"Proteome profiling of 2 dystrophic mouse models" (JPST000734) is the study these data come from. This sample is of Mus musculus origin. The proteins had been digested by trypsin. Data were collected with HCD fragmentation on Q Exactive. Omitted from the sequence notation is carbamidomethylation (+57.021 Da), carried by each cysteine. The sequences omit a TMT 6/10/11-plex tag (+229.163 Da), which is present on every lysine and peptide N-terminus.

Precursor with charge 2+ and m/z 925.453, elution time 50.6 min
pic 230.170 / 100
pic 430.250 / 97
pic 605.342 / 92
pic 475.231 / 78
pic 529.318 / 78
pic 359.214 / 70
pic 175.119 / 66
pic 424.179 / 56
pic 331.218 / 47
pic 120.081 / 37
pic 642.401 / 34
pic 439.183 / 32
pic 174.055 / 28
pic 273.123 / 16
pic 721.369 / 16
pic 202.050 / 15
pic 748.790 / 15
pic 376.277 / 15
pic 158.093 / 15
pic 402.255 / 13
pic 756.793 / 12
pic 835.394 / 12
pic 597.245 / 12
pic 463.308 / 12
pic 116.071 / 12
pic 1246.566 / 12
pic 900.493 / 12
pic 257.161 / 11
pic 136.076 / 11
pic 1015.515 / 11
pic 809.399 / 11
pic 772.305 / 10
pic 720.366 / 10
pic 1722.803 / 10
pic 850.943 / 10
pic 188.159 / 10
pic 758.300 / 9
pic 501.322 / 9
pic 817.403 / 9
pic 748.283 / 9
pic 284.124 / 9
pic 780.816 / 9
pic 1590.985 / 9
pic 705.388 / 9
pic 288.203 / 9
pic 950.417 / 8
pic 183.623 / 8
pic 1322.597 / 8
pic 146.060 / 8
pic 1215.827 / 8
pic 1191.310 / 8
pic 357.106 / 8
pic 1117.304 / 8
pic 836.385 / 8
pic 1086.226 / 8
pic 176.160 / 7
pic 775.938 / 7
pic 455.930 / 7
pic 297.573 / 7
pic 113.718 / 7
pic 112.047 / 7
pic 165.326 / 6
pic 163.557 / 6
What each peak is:
ion	m/z
y1-17	158.093
y1	175.119
intact tag	230.170
y2-17	257.161
a1	331.218
b1	359.214
a2	402.255
b2	430.250
y3-17	475.231
a3	501.322
b3	529.318
y4	605.342
b4	642.401
y5	720.366
y6	835.394
b6	900.493
y7	950.417
b7	1015.515
Peptide call: EAVLEEDDDLW[Dioxidation]VR (very likely)
Calculated mass: 1848.8944 Da
Explained intensity: 58%
Bonds covered: 9 of 12
Species: Mus musculus
Observed mass: 1848.891 Da